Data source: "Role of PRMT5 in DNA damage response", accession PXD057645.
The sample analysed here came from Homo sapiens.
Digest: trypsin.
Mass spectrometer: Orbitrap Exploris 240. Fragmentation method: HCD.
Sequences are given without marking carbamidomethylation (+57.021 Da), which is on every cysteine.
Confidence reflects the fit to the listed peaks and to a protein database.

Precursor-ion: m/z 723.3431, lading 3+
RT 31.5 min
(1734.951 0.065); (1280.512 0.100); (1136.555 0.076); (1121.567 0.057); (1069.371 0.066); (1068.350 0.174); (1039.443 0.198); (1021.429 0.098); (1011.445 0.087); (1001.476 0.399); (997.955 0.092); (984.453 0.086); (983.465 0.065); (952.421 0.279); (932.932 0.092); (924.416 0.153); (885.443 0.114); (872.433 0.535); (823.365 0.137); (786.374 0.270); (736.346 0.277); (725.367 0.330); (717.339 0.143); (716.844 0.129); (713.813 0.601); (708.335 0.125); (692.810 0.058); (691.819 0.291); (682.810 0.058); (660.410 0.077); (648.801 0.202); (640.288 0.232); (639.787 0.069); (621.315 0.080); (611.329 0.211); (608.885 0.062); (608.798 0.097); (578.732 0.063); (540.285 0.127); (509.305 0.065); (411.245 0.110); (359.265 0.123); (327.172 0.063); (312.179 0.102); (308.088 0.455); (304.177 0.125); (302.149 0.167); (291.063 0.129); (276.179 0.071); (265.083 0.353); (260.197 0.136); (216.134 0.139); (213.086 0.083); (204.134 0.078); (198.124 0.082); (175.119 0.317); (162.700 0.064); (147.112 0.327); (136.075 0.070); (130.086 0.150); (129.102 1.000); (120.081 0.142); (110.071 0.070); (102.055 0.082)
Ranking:
1) RFPGYDSESKEFNAEVHR (0.99)
PTMs: none | Molecular formula: C95H138N28O31 | Calculated monoisotopic mass: 2167.0083 Da | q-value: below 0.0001 | From protein: Large ribosomal subunit protein uL18 (RPL5, P46777) | Organism: Homo sapiens | Residues whose order the peaks leave open: R1-F2, P3-Y5
Matched peaks: 102.055 is imm. E, 110.071 is imm. H, 120.081 is imm. F, 136.075 is imm. Y, 175.119 is y1, 198.124 is SK-H2O internal, 216.134 is SK internal, 276.179 is a2, 302.149 is FPG internal, 304.177 is b2, 312.179 is y2, 411.245 is y3, 540.285 is y4, 608.798 is y10^2+, 611.329 is y5, 621.315 is b5, 639.787 is b11-H2O^2+, 640.288 is b11-NH3^2+, 648.801 is b11^2+, 708.335 is y6-NH3, 713.813 is b12-NH3^2+, 716.844 is y12^2+, 717.339 is parent-H2O^3+, 725.367 is y6, 736.346 is b6, 823.365 is b7, 872.433 is y7, 924.416 is y16-NH3^2+, 932.932 is y16^2+, 952.421 is b8, 983.465 is y8-H2O, 984.453 is y8-NH3, 997.955 is y17-NH3^2+, 1001.476 is y8, 1011.445 is a9, 1021.429 is b9-H2O, 1039.443 is b9